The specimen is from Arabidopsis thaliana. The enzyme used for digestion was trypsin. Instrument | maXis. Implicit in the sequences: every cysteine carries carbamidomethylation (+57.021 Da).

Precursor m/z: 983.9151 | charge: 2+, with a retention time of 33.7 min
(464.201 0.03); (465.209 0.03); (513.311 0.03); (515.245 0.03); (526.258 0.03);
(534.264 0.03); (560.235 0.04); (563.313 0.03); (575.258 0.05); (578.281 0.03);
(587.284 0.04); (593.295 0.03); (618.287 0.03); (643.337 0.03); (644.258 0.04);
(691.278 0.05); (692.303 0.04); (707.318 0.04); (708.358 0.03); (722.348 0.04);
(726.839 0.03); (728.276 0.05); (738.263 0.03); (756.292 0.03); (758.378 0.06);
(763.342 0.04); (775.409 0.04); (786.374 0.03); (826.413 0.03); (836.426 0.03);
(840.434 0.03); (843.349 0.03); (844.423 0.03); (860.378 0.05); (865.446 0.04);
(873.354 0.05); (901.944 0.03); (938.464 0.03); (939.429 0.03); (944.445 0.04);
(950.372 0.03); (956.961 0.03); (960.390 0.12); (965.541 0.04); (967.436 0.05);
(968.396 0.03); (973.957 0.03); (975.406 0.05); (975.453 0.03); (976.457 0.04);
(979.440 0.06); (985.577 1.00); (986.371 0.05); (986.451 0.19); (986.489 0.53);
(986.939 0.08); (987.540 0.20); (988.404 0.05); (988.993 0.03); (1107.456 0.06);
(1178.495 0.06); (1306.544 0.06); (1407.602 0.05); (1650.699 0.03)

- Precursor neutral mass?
  A neutral mass of 1965.816 Da follows from (m/z − 1.00728) × 2.

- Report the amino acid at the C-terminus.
  Lysine (K)

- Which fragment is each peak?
  465.209 y4
873.354 y7 +NM(ox)F
960.390 y8 +S
1107.456 y9 +F
1178.495 y10 +A
1306.544 y11 +Q
1407.602 y12 +T
1650.699 y14 +NE
560.235 b5
860.378 b8 +TQA
644.258 b6-NH3
843.349 b8-NH3
975.406 prec-NH3++

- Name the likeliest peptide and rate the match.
  STQNETQAFSNM(ox)FGM(ox)NK
Conf.: 0.99

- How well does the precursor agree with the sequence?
  Theory gives m/z 983.9171; the error is then -2.0 ppm.